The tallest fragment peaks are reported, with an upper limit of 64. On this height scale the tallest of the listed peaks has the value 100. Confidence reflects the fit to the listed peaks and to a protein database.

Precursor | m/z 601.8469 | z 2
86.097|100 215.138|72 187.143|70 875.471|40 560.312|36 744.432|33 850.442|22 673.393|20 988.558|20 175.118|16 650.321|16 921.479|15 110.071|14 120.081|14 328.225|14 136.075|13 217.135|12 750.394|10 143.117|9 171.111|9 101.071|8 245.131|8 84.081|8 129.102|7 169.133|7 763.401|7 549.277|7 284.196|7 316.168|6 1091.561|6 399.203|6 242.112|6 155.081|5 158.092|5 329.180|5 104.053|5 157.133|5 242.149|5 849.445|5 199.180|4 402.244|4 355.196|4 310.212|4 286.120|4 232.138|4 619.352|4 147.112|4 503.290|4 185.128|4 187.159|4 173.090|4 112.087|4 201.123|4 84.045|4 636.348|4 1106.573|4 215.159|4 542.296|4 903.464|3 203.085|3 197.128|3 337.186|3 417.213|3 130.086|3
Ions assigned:
  86.097 L/I immonium
  104.053 M immonium
  112.087 R-NH3 immonium
  143.117 internal-LG-CO
  157.133 internal-AL-CO
  158.092 y1-NH3
  171.111 internal-LG
  175.118 y1
  185.128 internal-AL
  187.143 a2
  197.128 b2-H2O
  203.085 internal-MA
  215.138 b2
  217.135 internal-IM-CO
  232.138 y2
  242.149 internal-ALG
  245.131 internal-IM
  310.212 b3-H2O
  316.168 internal-IMA
  328.225 b3
  329.180 internal-LGTG
  402.244 y4
  503.290 y5
  542.296 y6-H2O
  560.312 y6
  673.393 y7
  744.432 y8
  875.471 y9
  988.558 y10
ID: TLIMALGTGIGR
Match probability: 99%
Molecular formula: C52H95N15O15S; Monoisotopic mass: 1201.6853 Da; Error: -5.0 ppm; Organism: Nitrospira moscoviensis; Measured neutral mass: 1201.679 Da; Order not fixed by the main ion series: T1-L2, G9-I10

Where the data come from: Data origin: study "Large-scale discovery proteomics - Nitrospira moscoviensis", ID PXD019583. The sample was prepared from Nitrospira moscoviensis. Deep discovery proteomics of the nitrite-oxidizing bacterium Nitrospira moscoviensis grown on nitrite in a membrane bioreactor, to confirm expression of a genome-scale metabolic model. A soluble/whole-cell protein digest was split into 8 high pH reversed-phase fractions, and a membrane protein fraction was digested with five protease schemes; each was injected in duplicate. The sample: run type: fraction series; strain: M-1; genome: NZ_CP011801.1; material: cells; medium: NOB mineral salts medium with nitrite; setting: membrane bioreactor, steady state; extract: soluble protein fraction, high pH reversed-phase fractionated; fraction: high pH fraction 8. The proteins underwent trypsin digestion. Instrument: Q Exactive.